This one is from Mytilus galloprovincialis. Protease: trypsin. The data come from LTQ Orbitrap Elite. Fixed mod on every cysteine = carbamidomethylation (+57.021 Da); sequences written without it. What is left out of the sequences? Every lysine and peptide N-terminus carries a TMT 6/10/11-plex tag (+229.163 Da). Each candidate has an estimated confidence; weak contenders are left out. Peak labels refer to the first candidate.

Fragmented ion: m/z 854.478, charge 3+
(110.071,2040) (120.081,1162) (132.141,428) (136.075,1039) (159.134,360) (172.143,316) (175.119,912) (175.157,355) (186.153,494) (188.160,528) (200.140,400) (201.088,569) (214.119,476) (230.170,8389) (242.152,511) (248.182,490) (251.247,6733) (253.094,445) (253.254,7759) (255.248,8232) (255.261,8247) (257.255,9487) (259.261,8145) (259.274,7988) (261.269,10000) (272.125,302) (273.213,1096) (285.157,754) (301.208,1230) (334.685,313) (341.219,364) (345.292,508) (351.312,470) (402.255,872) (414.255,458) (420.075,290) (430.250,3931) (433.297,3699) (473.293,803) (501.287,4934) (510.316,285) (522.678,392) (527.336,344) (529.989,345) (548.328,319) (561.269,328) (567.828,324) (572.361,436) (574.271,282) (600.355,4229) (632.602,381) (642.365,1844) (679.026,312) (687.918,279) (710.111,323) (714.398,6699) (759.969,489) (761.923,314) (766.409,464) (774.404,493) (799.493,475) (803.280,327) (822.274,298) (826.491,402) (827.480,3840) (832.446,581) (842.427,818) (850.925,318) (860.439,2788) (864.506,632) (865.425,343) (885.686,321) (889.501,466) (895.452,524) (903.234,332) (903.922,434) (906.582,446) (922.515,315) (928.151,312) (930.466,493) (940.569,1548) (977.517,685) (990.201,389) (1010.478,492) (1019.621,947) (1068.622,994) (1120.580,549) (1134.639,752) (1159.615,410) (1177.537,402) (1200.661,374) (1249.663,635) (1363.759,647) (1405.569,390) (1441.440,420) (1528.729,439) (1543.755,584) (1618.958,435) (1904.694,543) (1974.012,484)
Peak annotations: tag ion at 230.170, b(5) at 714.398, b(3) at 501.287, b(4) at 600.355, b(2) at 430.250, b(6) at 827.480, y(2) at 433.297, b(7) at 940.569, b(1) at 301.208, a(1) at 273.213, b(8) at 1068.622, y(5) at 1019.621, a(2) at 402.255, a(3) at 473.293, AVN internal at 285.157, y(6) at 1134.639, a(4) at 572.361, NLL internal at 341.219, y(6)++ at 567.828, y(3) at 548.328, y(5)++ at 510.316
Candidates, best first:
1. AEAVNLLQMLDDNKDGK	very high
Calculated mass: 2560.4139 Da
Backbone bonds with an ion: 12 of 16
Source protein: 45 kDa calcium-binding protein (MGAL_10B057491, A0A8B6DSQ5)
Position in protein: 317-333